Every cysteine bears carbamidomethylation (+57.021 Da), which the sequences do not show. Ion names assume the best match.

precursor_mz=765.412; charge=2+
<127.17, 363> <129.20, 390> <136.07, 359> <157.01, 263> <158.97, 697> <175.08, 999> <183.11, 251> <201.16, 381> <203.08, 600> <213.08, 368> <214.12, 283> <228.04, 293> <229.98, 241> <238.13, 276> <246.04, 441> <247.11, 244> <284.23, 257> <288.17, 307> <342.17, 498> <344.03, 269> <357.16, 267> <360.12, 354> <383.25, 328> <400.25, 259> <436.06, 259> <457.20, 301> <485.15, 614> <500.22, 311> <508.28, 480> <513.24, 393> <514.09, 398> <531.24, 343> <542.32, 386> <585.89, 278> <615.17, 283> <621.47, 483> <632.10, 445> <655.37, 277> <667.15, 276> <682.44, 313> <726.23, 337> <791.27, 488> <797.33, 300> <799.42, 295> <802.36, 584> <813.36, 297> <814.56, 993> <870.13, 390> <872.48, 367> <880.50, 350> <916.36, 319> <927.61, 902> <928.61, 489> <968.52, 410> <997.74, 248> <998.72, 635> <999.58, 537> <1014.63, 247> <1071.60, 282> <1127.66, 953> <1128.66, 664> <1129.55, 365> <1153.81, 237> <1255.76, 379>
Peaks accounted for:
| m/z | ion |
|---|---|
| 157.01 | y1-H2O |
| 158.97 | b2 |
| 175.08 | y1 |
| 228.04 | y2-H2O |
| 246.04 | y2 |
| 288.17 | b3 |
| 531.24 | y5 |
| 615.17 | b6 |
| 799.42 | a8 |
| 802.36 | y8 |
| 1014.63 | y10 |
| 1129.55 | y11 |
Candidate peptides:
1) TGEIDVLVATDVAAR (prob. 0.99)
Molecular formula: C65H112N18O24
Explained intensity: 20%
Bond coverage: 9 of 14
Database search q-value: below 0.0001
Precursor neutral mass: 1528.809 Da

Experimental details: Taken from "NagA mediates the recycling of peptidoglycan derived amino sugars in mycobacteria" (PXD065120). This one is from Mycolicibacterium smegmatis. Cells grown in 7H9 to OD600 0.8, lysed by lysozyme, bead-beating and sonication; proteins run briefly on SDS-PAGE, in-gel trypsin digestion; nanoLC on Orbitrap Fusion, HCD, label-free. Digestion: trypsin. Instrument: Orbitrap Fusion. Fragments were measured at unit resolution, so match them within 0.5 m/z.